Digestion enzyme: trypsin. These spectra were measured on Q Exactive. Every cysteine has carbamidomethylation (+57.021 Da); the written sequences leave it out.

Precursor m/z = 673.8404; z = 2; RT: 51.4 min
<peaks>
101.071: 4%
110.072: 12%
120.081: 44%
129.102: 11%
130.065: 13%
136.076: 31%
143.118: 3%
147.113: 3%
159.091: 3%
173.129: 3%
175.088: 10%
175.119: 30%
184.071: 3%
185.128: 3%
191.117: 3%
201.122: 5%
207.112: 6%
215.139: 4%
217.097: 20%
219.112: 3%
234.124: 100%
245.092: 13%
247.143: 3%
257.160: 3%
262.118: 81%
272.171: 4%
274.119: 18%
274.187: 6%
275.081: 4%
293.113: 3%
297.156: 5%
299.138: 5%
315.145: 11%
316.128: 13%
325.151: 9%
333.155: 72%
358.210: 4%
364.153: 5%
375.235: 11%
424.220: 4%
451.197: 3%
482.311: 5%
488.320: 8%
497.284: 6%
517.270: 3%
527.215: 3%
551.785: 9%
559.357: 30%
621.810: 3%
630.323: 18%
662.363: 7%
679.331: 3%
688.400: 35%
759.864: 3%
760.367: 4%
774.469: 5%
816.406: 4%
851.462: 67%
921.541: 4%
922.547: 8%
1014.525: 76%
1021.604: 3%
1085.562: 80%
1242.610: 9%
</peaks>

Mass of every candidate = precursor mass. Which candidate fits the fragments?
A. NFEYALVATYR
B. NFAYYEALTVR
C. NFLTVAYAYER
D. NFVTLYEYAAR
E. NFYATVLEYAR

B.

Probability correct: 0.99
Matched peaks:
ion	m/z
y1	175.119
y2	274.187
y3	375.235
y4	488.320
y5	559.357
y6	688.400
y7	851.462
y8	1014.525
y9	1085.562
b2	262.118
b3	333.155
y2-NH3	257.160
y3-NH3	358.210
b2-NH3	245.092
b3-H2O	315.145
b3-NH3	316.128
a2	234.124
int TV-CO	173.129
int AL	185.128
int FA-CO	191.117
int TV	201.122
int LT	215.139
int FA	219.112
int YE	293.113
int YEA	364.153
int AYYE	527.215
imm. F	120.081
imm. Y	136.076